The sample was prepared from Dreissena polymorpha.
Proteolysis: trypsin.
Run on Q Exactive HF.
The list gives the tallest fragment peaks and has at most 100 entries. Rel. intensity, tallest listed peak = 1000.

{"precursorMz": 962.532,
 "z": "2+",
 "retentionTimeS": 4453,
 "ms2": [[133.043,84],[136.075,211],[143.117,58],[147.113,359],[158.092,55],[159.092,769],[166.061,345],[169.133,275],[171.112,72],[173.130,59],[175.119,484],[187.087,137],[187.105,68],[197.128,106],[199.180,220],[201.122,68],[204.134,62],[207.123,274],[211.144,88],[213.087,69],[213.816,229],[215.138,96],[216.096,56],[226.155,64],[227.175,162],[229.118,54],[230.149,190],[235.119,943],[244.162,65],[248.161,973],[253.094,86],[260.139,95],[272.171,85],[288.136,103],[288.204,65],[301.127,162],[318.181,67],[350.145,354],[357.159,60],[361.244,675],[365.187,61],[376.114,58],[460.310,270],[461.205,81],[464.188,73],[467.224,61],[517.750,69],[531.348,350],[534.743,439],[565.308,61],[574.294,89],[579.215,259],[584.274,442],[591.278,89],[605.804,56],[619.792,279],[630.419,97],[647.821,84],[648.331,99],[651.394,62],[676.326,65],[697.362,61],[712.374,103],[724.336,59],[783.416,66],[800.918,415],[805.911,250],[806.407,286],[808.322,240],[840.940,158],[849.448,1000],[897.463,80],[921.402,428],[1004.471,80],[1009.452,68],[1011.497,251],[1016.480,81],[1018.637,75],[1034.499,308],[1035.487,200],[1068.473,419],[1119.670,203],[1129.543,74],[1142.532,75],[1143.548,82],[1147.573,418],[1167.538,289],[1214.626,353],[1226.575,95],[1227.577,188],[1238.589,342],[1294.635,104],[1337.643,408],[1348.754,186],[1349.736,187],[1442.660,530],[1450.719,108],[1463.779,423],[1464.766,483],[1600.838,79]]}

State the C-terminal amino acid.
K = lysine.

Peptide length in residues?
Peptide length = 18 residues.

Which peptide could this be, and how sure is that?
ILPHDNDTGALFVAVITK
Estimated probability: 0.99

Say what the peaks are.
147.11 = y1; 199.18 = a2; 227.18 = b2; 230.15 = y2-H2O; 248.16 = y2; 318.18 = int FVA; 350.15 = int PHD; 361.24 = y3; 460.31 = y4; 464.19 = int PHDN; 517.75 = b10^2; 531.35 = y5; 574.29 = b11^2; 579.22 = int PHDND; 630.42 = y6; 647.82 = b12^2; 697.36 = b13^2; 800.92 = y15^2; 840.94 = y16-NH3^2; 849.45 = y16^2; 897.46 = y17-NH3^2; 1016.48 = b10-H2O; 1018.64 = y10; 1034.50 = b10; 1119.67 = y11; 1129.54 = b11-H2O; 1147.57 = b11; 1294.64 = b12; 1348.75 = y13; 1463.78 = y14; 1464.77 = b14; 1600.84 = y15

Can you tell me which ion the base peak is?
What appears at m/z 849.448 is y16^2, namely the last 16 residues (PHDNDTGALFVAVITK), charge 2+.

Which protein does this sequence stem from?
SAM-dependent MTase RsmB/NOP-type domain-containing protein (DPMN_169396, A0A9D4IC68), residues 401 to 418.